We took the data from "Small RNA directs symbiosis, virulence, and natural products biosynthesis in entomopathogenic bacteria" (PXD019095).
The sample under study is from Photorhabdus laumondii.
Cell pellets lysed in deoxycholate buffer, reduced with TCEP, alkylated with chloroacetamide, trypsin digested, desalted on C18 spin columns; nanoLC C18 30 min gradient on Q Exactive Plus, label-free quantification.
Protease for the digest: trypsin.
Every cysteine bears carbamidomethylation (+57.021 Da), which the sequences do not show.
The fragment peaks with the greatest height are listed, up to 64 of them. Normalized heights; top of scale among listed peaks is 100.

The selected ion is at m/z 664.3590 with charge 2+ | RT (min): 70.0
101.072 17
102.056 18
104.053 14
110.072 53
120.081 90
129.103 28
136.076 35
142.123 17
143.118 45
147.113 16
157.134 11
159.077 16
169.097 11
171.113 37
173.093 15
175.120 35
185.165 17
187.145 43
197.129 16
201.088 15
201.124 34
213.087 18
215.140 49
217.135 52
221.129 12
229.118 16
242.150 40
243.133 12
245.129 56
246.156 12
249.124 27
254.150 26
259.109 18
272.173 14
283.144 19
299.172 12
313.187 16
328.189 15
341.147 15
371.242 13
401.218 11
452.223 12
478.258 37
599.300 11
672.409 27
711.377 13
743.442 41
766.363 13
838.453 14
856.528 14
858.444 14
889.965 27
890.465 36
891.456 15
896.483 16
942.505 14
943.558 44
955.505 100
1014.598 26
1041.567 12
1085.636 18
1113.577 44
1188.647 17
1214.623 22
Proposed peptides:
1) ITGTPFEFFIR [high]
Elemental formula: C65H94N14O16
Precursor mass error: +4.7 ppm
Share of listed intensity explained: 30%
Bonds covered: 5 of 10
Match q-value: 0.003
Species: Photorhabdus laumondii
Observed mass: 1326.703 Da
Residues the ladder does not order: G3-T4, P5-F6, E7-I10
Peak annotations:
101.072 17 ?
102.056 18 Imm-E
104.053 14 ?
110.072 53 ?
120.081 90 Imm-F
129.103 28 ?
136.076 35 ?
142.123 17 ?
143.118 45 ?
147.113 16 ?
157.134 11 ?
159.077 16 ?
169.097 11 ?
171.113 37 ?
173.093 15 ?
175.120 35 y1
185.165 17 ?
187.145 43 a2
197.129 16 b2-H2O
201.088 15 ?
201.124 34 ?
213.087 18 ?
215.140 49 b2
217.135 52 ?
221.129 12 ?
229.118 16 ?
242.150 40 ?
243.133 12 ?
245.129 56 ?
246.156 12 ?
249.124 27 ?
254.150 26 b3-H2O
259.109 18 ?
272.173 14 ?
283.144 19 ?
299.172 12 ?
313.187 16 ?
328.189 15 ?
341.147 15 ?
371.242 13 ?
401.218 11 ?
452.223 12 ?
478.258 37 y7++
599.300 11 ?
672.409 27 ?
711.377 13 y5
743.442 41 ?
766.363 13 ?
838.453 14 ?
856.528 14 ?
858.444 14 ?
889.965 27 ?
890.465 36 ?
891.456 15 ?
896.483 16 ?
942.505 14 ?
943.558 44 ?
955.505 100 y7
1014.598 26 ?
1041.567 12 ?
1085.636 18 ?
1113.577 44 y9
1188.647 17 ?
1214.623 22 y10